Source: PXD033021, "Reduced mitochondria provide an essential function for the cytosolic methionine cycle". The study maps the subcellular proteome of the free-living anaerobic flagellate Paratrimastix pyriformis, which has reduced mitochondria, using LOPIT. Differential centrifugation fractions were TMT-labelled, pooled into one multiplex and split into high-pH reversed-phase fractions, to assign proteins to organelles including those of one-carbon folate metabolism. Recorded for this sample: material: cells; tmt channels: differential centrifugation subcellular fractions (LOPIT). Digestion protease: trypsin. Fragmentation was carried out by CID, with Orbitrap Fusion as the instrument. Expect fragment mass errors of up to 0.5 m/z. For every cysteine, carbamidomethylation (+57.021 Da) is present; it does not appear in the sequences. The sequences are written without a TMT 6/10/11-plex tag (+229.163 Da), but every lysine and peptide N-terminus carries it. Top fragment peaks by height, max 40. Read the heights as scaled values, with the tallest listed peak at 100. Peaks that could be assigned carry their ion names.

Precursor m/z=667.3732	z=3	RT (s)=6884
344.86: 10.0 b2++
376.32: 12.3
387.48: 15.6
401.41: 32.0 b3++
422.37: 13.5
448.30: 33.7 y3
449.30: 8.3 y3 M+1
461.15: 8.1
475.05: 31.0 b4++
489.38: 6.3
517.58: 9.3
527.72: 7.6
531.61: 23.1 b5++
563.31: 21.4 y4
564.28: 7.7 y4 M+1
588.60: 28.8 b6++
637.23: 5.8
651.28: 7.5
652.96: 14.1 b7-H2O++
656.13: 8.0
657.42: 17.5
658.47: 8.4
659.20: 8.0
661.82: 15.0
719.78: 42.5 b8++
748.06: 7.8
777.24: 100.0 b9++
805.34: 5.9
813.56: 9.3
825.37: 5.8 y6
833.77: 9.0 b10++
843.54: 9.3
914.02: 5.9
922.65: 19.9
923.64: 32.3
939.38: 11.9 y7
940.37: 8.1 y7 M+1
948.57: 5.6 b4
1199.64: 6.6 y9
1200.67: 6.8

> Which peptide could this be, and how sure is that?
* KTIFINFDDICR (0.99)

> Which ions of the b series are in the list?
b2, b3, b4, b5, b6, b8, b9 and b10.

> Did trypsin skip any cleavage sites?
1, namely after K1.